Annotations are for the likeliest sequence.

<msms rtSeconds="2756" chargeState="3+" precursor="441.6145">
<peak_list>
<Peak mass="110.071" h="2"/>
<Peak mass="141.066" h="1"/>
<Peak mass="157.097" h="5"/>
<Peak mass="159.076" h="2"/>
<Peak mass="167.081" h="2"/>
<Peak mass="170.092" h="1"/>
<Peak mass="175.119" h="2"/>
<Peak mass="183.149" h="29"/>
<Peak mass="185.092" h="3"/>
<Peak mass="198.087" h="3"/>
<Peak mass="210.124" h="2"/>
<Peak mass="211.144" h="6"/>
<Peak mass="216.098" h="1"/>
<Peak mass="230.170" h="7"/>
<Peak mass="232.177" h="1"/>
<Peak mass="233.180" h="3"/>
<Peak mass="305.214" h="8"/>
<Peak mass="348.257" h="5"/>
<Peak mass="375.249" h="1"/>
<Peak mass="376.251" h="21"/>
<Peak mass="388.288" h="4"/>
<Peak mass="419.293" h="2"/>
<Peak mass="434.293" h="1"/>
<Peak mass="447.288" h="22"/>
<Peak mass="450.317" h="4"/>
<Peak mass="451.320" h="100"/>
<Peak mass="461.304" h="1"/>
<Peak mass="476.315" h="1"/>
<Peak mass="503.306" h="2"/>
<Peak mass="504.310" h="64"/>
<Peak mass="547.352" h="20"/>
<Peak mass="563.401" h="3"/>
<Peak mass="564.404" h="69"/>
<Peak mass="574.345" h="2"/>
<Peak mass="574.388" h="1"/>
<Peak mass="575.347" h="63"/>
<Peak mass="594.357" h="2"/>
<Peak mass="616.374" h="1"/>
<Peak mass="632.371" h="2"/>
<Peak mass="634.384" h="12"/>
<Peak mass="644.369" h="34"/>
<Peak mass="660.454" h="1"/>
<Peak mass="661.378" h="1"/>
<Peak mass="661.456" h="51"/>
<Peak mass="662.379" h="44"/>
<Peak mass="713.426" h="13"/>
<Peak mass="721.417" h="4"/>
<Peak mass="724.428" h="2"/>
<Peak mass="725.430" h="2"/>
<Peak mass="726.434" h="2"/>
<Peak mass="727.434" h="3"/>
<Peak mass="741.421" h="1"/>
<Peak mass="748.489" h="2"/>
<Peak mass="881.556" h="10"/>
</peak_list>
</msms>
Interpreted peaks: 451.32 [y(1)], 564.40 [y(2)], 661.46 [y(3)], 748.49 [y(4)], 376.25 [b(1)], 447.29 [b(2)], 504.31 [b(3)], 575.35 [b(4)], 662.38 [b(5)], 434.29 [y(1)-NH3], 644.37 [b(5)-H2O], 741.42 [b(6)-H2O], 348.26 [a(1)], 419.29 [a(2)], 476.32 [a(3)], 547.35 [a(4)], 634.38 [a(5)], 141.07 [internal AS-H2O], 157.10 [internal SP-CO], 159.08 [internal AS], 167.08 [internal SP-H2O], 183.15 [internal PL-CO], 185.09 [internal SP], 198.09 [internal GAS-H2O], 211.14 [internal PL], 216.10 [internal GAS], 305.21 [whole tag]
First choice: [+304.2071]-AAGASPLK[+304.2071]
How sure: almost certain, 99%
Mods: a TMTpro tag on the N-terminus and a TMTpro tag on K8
Formula: C47[13C]14H105N11[15N]4O16
Stretches of unproven order: none

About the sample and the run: The material is from Rattus norvegicus. Sample details: material: hippocampus; time: young adult (8 weeks old at start); tmt mix: ethanol gavage and water gavage rats; fraction: 10. The proteins underwent trypsin digestion. Spectrometer: Q Exactive HF.